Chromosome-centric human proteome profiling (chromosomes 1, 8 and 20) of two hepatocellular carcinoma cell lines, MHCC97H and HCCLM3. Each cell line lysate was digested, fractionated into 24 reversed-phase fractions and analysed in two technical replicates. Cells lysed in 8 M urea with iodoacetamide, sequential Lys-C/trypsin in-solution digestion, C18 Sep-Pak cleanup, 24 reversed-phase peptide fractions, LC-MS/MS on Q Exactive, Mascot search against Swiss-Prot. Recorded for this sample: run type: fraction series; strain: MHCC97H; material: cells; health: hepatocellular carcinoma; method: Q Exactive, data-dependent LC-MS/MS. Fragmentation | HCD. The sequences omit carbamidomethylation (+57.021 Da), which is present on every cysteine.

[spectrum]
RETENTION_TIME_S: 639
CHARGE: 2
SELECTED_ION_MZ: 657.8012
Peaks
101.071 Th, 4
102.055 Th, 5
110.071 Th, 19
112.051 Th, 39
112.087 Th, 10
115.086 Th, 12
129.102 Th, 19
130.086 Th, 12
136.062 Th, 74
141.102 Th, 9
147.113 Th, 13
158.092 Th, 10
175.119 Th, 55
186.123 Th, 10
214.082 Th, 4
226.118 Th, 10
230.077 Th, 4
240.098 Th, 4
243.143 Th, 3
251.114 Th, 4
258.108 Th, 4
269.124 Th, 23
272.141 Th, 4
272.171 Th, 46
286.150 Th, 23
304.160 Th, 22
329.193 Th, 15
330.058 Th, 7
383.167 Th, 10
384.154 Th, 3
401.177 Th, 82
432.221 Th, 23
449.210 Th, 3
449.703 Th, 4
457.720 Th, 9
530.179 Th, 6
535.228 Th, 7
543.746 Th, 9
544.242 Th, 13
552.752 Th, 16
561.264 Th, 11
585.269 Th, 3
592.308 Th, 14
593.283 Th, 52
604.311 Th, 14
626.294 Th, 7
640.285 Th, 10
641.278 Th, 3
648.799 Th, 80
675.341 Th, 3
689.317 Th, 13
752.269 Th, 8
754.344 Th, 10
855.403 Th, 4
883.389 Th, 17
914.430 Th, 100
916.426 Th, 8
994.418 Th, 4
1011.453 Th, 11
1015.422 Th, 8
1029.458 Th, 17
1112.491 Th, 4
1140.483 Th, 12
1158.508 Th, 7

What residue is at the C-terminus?
R, arginine.

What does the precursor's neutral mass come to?
1313.588 Da, calculated as (m/z − 1.00728) × 2.

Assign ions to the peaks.
175.119 y1 +R, 304.160 y2 +E, 432.221 y3 +Q, 561.264 y4 +E, 689.317 y5 +Q, 914.430 y7 +PQ, 457.720 y7 2+, 1029.458 y8 +D, 593.283 y9 2+ +R, 286.150 b2 +ER, 401.177 b3 +D, 626.294 b5 +PQ, 754.344 b6 +Q, 883.389 b7 +E, 1011.453 b8 +Q, 1140.483 b9 +E, 158.092 y1-NH3, 544.242 y4-NH3, 449.210 y7-NH3 2+, 269.124 b2-NH3, 383.167 b3-H2O, 384.154 b3-NH3, 994.418 b8-NH3, 102.055 a1, 1112.491 a9, 648.799 parent-H2O 2+, 226.118 internal PQ, 240.098 internal QE-H2O, 258.108 internal QE, 101.071 immonium Q, 112.087 immonium R-NH3

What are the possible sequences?
ERDPQQEQER
Est. probability: 0.90

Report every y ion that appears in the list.
y1, y2, y3, y4, y5, y7, y8 and y9.

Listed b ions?
b2, b3, b5, b6, b7, b8 and b9.

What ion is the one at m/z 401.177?
You are looking at b3 at m/z 401.177, which corresponds to the first 3 residues (ERD), charge 1+.

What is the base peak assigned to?
mz=914.430; ion=y7; description=the last 7 residues (PQQEQER), charge 1+